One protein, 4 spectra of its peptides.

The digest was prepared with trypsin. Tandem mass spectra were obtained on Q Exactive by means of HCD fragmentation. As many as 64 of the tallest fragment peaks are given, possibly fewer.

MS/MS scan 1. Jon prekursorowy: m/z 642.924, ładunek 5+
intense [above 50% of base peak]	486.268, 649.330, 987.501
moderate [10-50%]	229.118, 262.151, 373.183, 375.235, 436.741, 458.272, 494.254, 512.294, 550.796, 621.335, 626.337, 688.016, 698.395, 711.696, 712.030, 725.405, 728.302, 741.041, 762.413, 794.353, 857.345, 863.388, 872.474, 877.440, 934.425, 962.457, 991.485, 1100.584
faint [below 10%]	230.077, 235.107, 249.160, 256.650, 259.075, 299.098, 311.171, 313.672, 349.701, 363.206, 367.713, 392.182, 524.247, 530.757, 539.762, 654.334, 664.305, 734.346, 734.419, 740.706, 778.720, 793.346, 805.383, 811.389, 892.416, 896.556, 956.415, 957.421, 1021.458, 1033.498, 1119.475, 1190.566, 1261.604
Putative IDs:
1) SREIYLDNSATTRPYDEVIDFVNHISR, firm, 99%
Annotated peaks: internal LD at 229.118, internal DN at 230.077, y4 2+ at 256.650, y2 at 262.151, y5 2+ at 313.672, y6 2+ at 363.206, b3 at 373.183, y3 at 375.235, internal YLD at 392.182, y7 2+ at 436.741, a4 at 458.272, b4 at 486.268, y8 2+ at 494.254, y4 at 512.294, b9-H2O 2+ at 530.757, b9 2+ at 539.762, y9 2+ at 550.796, a5 at 621.335, y5 at 626.337, b5 at 649.330, y16 3+ at 654.334, y17 3+ at 688.016, y18 3+ at 711.696, y18 3+ isotope at 712.030, y6 at 725.405, a6 at 734.419, y19 3+ at 740.706, y19 3+ isotope at 741.041, b6 at 762.413, y20 3+ at 778.720, y7 at 872.474, b7 at 877.440, y8 at 987.501, b8 at 991.485, y9 at 1100.584

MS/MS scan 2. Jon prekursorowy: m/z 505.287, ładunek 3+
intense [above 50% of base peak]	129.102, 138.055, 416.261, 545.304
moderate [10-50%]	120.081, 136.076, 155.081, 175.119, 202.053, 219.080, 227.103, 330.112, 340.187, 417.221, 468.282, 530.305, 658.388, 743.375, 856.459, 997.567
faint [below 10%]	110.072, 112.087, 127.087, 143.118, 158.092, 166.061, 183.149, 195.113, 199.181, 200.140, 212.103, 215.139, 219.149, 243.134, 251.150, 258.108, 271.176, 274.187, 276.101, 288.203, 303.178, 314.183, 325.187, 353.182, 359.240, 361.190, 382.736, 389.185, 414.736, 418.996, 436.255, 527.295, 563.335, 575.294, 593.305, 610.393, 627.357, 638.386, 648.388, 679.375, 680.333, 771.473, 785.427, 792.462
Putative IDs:
1) AM[+15.9949]GIKPEIIEGAIR, firm, 99%
Annotated peaks: imm(R-NH3) at 112.087, b2-CH4SO at 155.081, y1-NH3 at 158.092, y1 at 175.119, b3-CH4SO at 212.103, internal EI-CO at 215.139, b2 at 219.080, internal PE at 227.103, internal EI at 243.134, internal EGA at 258.108, y2-NH3 at 271.176, b3 at 276.101, y2 at 288.203, b4-CH4SO at 325.187, internal PEI at 340.187, y3 at 359.240, a4 at 361.190, b4 at 389.185, y4 at 416.261, internal IKPE at 468.282, y5-H2O at 527.295, y5 at 545.304, y10 2+ at 563.335, y12 2+ at 648.388, y6 at 658.388, b7-CH4SO at 679.375, b7 at 743.375, y7 at 771.473, b8-CH4SO at 792.462, b8 at 856.459, y9 at 997.567

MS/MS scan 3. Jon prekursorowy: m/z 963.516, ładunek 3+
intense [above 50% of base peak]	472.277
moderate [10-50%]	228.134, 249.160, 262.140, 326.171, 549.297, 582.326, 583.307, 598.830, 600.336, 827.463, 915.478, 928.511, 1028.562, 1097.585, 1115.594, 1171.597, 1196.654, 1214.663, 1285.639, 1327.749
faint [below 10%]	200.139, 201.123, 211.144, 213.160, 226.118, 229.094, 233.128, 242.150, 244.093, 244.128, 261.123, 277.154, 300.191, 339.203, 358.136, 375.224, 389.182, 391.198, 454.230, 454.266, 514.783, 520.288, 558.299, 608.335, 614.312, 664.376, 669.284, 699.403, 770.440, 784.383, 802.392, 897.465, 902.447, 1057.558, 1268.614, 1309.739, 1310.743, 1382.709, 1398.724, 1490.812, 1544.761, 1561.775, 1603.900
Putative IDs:
1) KINEETSLISVIYINNETGAVQPIDK, firm, 99%
Annotated peaks: internal IN-CO at 200.139, internal SL at 201.123, internal PI at 211.144, internal VI at 213.160, internal QP at 226.118, internal IN at 228.134, internal NN at 229.094, internal NE at 244.093, y2-H2O at 244.128, internal IY-CO at 249.160, y2 at 262.140, internal IY at 277.154, internal ISV at 300.191, internal PID at 326.171, b3-NH3 at 339.203, internal NNE at 358.136, y3 at 375.224, internal YIN at 391.198, internal QPID at 454.230, y4-H2O at 454.266, y4 at 472.277, b9 2+ at 514.783, b10-H2O 2+ at 549.297, b10 2+ at 558.299, y5-H2O at 582.326, y5-NH3 at 583.307, b11-H2O 2+ at 598.830, y5 at 600.336, b5 at 614.312, b12 2+ at 664.376, y6 at 699.403, y7 at 770.440, b7-H2O at 784.383, b7 at 802.392, y8 at 827.463, b8-H2O at 897.465, b8 at 915.478, y9 at 928.511, b9 at 1028.562, y10 at 1057.558, b10-H2O at 1097.585, b10 at 1115.594, y11 at 1171.597, b11-H2O at 1196.654, b11 at 1214.663, y12-NH3 at 1268.614, y12 at 1285.639, b12-H2O at 1309.739, b12-H2O isotope at 1310.743, b12 at 1327.749, y13 at 1398.724, b13 at 1490.812, y14-NH3 at 1544.761, y14 at 1561.775, b14 at 1603.900

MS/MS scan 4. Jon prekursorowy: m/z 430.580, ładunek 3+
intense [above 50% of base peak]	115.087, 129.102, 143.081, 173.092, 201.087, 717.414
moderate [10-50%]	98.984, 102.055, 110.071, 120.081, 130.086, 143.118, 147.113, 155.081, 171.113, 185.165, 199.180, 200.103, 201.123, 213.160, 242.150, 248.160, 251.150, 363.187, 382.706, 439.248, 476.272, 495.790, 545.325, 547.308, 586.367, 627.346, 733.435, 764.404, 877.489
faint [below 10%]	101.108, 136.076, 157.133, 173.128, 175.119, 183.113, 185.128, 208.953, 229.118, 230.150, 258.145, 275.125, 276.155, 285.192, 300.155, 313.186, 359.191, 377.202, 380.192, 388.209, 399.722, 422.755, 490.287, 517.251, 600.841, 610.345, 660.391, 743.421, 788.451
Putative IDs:
1) AEVLLHHLETK, firm, 99%
Annotated peaks: imm(K) at 101.108, imm(E) at 102.055, imm(H) at 110.071, y1-H2O at 129.102, y1-NH3 at 130.086, y1 at 147.113, a2 at 173.092, b2 at 201.087, y2-H2O at 230.150, y2 at 248.160, b3 at 300.155, y3-H2O at 359.191, y3 at 377.202, internal HLE at 380.192, y6 2+ at 382.706, internal LHH at 388.209, y7 2+ at 439.248, y4 at 490.287, y8 2+ at 495.790, internal HHLE at 517.251, y9 2+ at 545.325, y10-H2O 2+ at 600.841, y5 at 627.346, y6 at 764.404, y7 at 877.489

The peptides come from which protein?
cysteine desulfurase (Cthe_1064, A3DEB7, Acetivibrio thermocellus).

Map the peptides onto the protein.
SREIYLDNSATTRPYDEVIDFVNHISR (2-28), KINEETSLISVIYINNETGAVQPIDK (137-162), AEVLLHHLETK (307-317), AMGIKPEIIEGAIR (340-353).

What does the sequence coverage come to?
78 of its 387 residues (20%).